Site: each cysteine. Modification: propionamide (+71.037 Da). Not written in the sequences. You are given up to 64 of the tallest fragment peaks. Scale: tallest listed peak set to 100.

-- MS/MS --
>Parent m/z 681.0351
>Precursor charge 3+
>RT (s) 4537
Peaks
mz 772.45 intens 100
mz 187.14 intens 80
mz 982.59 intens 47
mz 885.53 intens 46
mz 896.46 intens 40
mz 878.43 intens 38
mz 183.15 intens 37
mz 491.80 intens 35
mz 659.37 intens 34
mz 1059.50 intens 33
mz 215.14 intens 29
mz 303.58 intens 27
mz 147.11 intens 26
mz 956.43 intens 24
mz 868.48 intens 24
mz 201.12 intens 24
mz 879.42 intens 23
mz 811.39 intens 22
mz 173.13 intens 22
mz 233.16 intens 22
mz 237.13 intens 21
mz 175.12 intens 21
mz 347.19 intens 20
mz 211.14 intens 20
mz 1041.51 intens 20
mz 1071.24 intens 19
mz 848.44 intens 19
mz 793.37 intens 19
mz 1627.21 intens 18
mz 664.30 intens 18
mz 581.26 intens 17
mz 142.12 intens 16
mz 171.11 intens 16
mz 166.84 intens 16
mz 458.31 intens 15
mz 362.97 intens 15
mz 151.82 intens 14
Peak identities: 147.11 (y1 +K), 347.19 (y3 +AE), 659.37 (y6 +QAI), 772.45 (y7 +L), 885.53 (y8 +I), 982.59 (y9 +P), 491.80 (y9^2), 215.14 (b2 +TL), 581.26 (b6), 896.46 (b9 +TIT), 1059.50 (b10 +Y), 848.44 (y15-NH3^2), 664.30 (b7-H2O), 878.43 (b9-H2O), 1041.51 (b10-H2O), 187.14 (a2), 171.11 (internal-LG), 183.15 (internal-PI-CO), 211.14 (internal-PI)
Candidate sequences:
1) TLGGDHTITYPILQAIAEK - 99%
Modifications: none | Chemical formula: C92H149N23O29 | Precursor mass error: -2.8 ppm | Matched intensity: 65% | Backbone bonds with an ion: 9 of 18 | Species: Bos taurus | Precursor neutral mass: 2040.083 Da

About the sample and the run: Sampled organism(s): Bos taurus. Conditions of this sample: strain: German Holstein; material: kidney cortex and medulla; medium: total mixed ration, 15% crude protein. The digestion used trypsin. Data acquired on Q Exactive HF.